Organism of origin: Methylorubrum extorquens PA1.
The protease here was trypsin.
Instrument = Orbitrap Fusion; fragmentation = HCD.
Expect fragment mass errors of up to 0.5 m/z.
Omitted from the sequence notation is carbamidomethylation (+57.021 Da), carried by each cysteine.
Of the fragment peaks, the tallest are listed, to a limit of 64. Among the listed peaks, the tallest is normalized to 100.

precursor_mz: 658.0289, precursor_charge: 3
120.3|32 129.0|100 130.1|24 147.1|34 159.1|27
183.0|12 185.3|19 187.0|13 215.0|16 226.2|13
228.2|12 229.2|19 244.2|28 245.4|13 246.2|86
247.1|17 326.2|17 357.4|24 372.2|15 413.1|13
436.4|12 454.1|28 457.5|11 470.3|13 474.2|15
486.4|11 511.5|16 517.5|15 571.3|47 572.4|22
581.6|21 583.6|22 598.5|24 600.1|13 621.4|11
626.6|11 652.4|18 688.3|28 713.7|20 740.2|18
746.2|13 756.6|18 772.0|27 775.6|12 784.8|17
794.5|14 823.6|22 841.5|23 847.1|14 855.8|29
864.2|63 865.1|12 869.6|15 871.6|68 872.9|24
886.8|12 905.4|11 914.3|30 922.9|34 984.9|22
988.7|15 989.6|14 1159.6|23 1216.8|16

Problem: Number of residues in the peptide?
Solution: 17 residues long.

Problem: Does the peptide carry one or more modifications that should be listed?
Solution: Negative.

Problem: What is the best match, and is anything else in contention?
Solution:
1) KQDLLDQFLDGKPLDVK, probability 99%

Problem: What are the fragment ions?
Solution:
ion	m/z
y1	147.1
y2	246.2
y4	474.2
y5	571.3
y7	756.6
y8	871.6
y8^2	436.4
y12^2	688.3
y16^2	922.9
b3	372.2
b5	598.5
b6^2	357.4
b7	841.5
b8	988.7
b10	1216.8
b15^2	864.2
y2-18	228.2
b10-18^2	600.1
b2^2 or y1-18	129.0
a2 or y2-17	229.2
p-18^3	652.4
imm(F)	120.3
y5 isotope	572.4

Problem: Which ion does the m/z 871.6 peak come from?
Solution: Ion y8 is the peak at m/z 871.6: the last 8 residues (DGKPLDVK), charge 1+.

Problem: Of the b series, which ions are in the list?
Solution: b3, b5, b6, b7, b8, b10 and b15.

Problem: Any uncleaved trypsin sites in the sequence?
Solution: 1, located after K1.